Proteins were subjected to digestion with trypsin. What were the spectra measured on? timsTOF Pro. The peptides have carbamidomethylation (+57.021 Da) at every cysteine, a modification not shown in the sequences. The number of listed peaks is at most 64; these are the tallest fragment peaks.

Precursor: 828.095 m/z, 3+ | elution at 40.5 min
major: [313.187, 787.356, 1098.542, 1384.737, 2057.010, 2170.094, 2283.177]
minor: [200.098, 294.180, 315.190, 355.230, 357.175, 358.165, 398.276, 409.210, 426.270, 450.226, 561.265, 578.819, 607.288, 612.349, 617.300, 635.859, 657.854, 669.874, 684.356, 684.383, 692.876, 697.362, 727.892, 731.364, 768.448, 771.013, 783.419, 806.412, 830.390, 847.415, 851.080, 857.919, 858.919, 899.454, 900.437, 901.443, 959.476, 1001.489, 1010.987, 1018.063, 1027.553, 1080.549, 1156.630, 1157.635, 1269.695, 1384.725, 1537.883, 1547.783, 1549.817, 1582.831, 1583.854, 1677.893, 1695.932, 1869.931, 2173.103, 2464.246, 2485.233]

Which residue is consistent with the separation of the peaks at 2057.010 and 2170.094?
Gap: 113.084 | Match: leucine or isoleucine (L/I) | Residue mass: 113.084

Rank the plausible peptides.
AQLIWRPYQLDPTLPEDGVDR
Match confidence: confident, 99%

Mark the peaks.
b3	313.187
int QLD	357.175
a4	398.276
b4	426.270
y5	561.265
b9^2+	578.819
y11^2+	607.288
b5	612.349
b11-NH3^2+	684.356
b11^2+	692.876
b6	768.448
b13-NH3^2+	783.419
y7	787.356
y15^2+	857.919
y8	900.437
y8 iso1	901.443
y9	1001.489
y10	1098.542
b9	1156.630
b10	1269.695
b11	1384.737
b13	1582.831
b14-H2O	1677.893
b14	1695.932
y17	2057.010
y18	2170.094
y19	2283.177

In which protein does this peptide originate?
FrnE protein (CCNA_01919, A0A0H3C932), residues 39 to 59.

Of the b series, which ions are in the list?
b3, b4, b5, b6, b9, b10, b11, b13 and b14.

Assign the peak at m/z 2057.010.
The annotation at m/z 2057.010 is y17, which stands for the last 17 residues (WRPYQLDPTLPEDGVDR), charge 1+.